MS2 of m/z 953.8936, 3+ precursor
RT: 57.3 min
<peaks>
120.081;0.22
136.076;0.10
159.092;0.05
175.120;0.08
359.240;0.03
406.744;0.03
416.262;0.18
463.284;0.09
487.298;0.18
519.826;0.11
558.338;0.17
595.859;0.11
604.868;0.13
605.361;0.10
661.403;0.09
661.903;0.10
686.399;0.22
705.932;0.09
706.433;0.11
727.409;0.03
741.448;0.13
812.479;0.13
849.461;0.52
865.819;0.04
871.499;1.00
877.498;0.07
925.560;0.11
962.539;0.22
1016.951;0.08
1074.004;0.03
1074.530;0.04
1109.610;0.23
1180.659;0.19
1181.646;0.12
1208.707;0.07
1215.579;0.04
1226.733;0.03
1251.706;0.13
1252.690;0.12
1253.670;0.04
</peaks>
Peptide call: LRRTLWALALLTSLAAFLYQAAGLAR (fairly confident)
Mods: none
Molecular formula: C134H219N37O32
Intensity explained: 47%
Source protein: Acid-sensing ion channel 4 (ASIC4, Q96FT7)
Position in protein: 65-90
Order not fixed by the main ion series: L1-L14, L24-A25
Annotation:
* 120.081 = Imm-F
* 136.076 = Imm-Y
* 159.092 = Imm-W
* 175.120 = y1
* 359.240 = y3
* 416.262 = y4
* 487.298 = y5
* 558.338 = y6
* 686.399 = y7
* 849.461 = y8
* 962.539 = y9
* 1109.610 = y10
* 1180.659 = y11
* 1208.707 = y23-H2O²⁺
* 1251.706 = y12

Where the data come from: Sample species: Homo sapiens. Fragmentation used: HCD.